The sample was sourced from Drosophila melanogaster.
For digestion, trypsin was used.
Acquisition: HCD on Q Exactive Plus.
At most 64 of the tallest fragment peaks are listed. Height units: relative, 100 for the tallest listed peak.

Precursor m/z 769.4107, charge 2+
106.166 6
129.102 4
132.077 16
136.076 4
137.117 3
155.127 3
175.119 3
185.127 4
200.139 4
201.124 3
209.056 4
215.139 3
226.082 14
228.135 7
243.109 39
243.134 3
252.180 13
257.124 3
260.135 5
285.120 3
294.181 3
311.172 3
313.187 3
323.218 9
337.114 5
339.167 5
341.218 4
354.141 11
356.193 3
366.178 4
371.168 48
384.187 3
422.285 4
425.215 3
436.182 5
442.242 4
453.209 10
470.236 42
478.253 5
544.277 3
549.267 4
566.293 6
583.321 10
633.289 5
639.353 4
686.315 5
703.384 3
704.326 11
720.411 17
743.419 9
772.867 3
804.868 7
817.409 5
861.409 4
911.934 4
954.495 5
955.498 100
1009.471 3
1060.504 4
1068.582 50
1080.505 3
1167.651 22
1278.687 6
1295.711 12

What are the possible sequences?
#1 NQQVLPDGTYVAPK[Label:13C(6)15N(2)] 0.99

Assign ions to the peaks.
imm Y = 136.076, y1-H2O = 137.117, y1 = 155.127, internal-QV-CO = 200.139, b2-NH3 = 226.082, internal-QV = 228.135, b2 = 243.109, y2 = 252.180, internal-QQ = 257.124, y3 = 323.218, internal-QVL = 341.218, b3-NH3 = 354.141, internal-QQV = 356.193, b3 = 371.168, y4 = 422.285, a4 = 442.242, b4-NH3 = 453.209, b4 = 470.236, y9++ = 478.253, b5-NH3 = 566.293, b5 = 583.321, internal-PDGTYV = 633.289, y12-H2O++ = 639.353, y13-H2O++ = 703.384, y7 = 743.419, y9 = 955.498, y10 = 1068.582, y11 = 1167.651, y12-NH3 = 1278.687, y12 = 1295.711

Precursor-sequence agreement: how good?
With a calculated m/z of 769.4087, the error comes to +2.7 ppm.